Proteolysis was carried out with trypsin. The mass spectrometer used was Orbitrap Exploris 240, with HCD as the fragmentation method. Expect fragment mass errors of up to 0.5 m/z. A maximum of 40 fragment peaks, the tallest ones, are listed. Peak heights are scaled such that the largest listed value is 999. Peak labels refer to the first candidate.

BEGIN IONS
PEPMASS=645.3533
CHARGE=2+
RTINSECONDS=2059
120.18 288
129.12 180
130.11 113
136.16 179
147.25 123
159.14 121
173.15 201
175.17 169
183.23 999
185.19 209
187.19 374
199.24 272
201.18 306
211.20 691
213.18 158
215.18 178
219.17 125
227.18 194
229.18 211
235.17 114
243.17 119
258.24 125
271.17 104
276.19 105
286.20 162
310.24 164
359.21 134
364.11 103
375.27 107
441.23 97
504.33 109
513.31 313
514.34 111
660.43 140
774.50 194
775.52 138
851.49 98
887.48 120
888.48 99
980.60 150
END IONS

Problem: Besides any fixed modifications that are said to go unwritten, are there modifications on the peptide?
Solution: None.

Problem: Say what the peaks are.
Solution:
- 147.25: y1 +K
- 276.19: y2 +E
- 375.27: y3 +V
- 504.33: y4 +E
- 851.49: y7 +YAL
- 980.60: y8 +E
- 211.20: b2 +PL
- 310.24: b3 +V
- 129.12: y1-18
- 258.24: y2-18
- 183.23: a2
- 136.16: immonium Y

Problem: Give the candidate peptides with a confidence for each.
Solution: PLVEYALEVEK - secure, 99%